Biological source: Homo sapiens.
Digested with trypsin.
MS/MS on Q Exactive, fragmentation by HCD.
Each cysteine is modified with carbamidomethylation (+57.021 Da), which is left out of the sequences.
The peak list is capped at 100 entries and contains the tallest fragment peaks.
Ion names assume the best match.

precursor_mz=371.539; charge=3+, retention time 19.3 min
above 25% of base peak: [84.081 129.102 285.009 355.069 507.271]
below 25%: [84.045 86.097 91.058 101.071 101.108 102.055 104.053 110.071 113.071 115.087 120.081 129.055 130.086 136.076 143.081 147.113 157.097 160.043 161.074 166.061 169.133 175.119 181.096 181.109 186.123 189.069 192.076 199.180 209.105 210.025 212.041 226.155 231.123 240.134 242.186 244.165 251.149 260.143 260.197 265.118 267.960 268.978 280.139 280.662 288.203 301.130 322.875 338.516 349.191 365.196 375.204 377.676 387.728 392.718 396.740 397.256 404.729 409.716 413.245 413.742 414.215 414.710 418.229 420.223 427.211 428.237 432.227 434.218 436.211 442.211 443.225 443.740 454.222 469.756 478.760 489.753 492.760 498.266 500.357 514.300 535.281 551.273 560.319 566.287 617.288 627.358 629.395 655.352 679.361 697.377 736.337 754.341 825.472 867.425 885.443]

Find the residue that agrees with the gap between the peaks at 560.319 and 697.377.
With a residue mass of 137.059, histidine (H) matches the gap of 137.058.

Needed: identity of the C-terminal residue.
Lysine (K).

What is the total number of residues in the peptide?
9 amino acid residues.

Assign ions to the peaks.
mz,ion
84.081,K-NH3 immonium
86.097,L/I immonium
101.108,K immonium
104.053,M immonium
110.071,H immonium
129.102,a2
130.086,y1-NH3
136.076,Y immonium
147.113,y1
157.097,b2
161.074,int(GM-CO)
189.069,int(GM)
242.186,y2-H2O
251.149,int(HL)
260.143,a3
260.197,y2
280.662,y4++
301.130,int(HY)
338.516,y8+++
349.191,y5++
397.256,y3
404.729,y6-NH3++
414.215,int(YHL)
427.211,b7++
454.222,int(GMKH)
478.760,y7++
507.271,y8++
535.281,b5-H2O
551.273,int(HYHL)
560.319,y4
697.377,y5
825.472,y6

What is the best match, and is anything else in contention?
VGMKHYHLK
ID confidence: secure